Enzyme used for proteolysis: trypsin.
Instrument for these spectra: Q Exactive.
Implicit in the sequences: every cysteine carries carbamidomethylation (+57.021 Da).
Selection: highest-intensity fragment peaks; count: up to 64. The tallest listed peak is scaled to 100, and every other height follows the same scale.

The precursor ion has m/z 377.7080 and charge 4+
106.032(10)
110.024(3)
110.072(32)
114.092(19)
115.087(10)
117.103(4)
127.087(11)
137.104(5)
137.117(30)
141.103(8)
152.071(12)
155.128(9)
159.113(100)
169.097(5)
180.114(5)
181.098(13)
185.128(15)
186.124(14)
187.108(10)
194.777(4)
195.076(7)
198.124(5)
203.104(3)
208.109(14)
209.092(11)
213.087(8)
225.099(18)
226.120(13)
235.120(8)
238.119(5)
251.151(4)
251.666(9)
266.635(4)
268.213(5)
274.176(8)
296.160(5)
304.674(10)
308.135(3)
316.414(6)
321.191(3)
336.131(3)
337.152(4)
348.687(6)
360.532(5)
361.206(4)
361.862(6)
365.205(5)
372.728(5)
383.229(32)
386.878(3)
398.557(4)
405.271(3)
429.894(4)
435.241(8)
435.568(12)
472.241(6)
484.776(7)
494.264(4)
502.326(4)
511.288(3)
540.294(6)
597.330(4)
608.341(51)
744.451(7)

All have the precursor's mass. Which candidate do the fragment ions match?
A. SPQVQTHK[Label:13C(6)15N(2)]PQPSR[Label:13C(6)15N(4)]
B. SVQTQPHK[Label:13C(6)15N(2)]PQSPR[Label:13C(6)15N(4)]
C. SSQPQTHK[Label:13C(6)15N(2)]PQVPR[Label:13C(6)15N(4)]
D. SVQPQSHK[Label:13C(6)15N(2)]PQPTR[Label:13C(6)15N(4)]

Chosen: D (SVQPQSHK[Label:13C(6)15N(2)]PQPTR[Label:13C(6)15N(4)]). Match counts for b and y ions: 2 for A, 4 for B, 1 for C and 11 for D.

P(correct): 99%
Fragment assignments:
  185.128 y1
  383.229 y3
  511.288 y4
  608.341 y5
  304.674 y5^2
  744.451 y6
  372.728 y6^2
  484.776 y8^2
  597.330 y10^2
  398.557 y10^3
  187.108 b2
  494.264 y4-NH3
  296.160 y5-NH3^2
  540.294 y9-NH3^2
  169.097 b2-H2O
  159.113 a2
  198.124 internal QP-CO
  225.099 internal SH
  226.120 internal QP
  274.176 internal HK[Label:13C(6)15N(2)]
  361.206 internal SHK[Label:13C(6)15N(2)]
  110.072 immonium H